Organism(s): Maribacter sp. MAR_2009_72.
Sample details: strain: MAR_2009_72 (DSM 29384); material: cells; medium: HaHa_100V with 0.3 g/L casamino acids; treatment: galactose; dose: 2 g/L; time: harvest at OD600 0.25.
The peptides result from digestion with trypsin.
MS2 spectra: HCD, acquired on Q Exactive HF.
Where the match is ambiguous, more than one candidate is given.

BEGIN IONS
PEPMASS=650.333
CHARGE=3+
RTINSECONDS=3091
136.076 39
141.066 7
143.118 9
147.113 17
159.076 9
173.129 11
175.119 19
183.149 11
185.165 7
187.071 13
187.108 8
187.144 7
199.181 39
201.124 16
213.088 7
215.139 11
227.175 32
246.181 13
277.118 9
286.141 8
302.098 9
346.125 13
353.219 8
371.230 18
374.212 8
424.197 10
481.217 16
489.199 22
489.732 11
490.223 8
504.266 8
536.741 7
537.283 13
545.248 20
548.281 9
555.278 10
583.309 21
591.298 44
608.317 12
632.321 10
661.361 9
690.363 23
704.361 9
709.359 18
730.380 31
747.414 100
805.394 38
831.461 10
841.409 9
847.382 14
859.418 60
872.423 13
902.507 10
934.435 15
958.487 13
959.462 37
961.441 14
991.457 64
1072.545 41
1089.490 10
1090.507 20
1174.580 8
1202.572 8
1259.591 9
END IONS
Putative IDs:
1) RHFNYENQLPIQFSR	0.99
Modified residues: none
Explained intensity: 28%
Order not fixed by the main ion series: R1-N4, Y5-E6, P10-I11, Q12-S14
Assignments:
* 747.41 = y6
* 136.08 = Imm-Y
* 730.38 = y6-NH3
* 545.25 = b8++
* 175.12 = y1
* 481.22 = b7++
* 961.44 = b7
* 847.38 = b6
* 537.28 = y4
* 424.20 = b6++
* 555.28 = b4
* 1089.49 = b8
* 1174.58 = a9
* 374.21 = y6++
* 1202.57 = b9
* 536.74 = b8-NH3++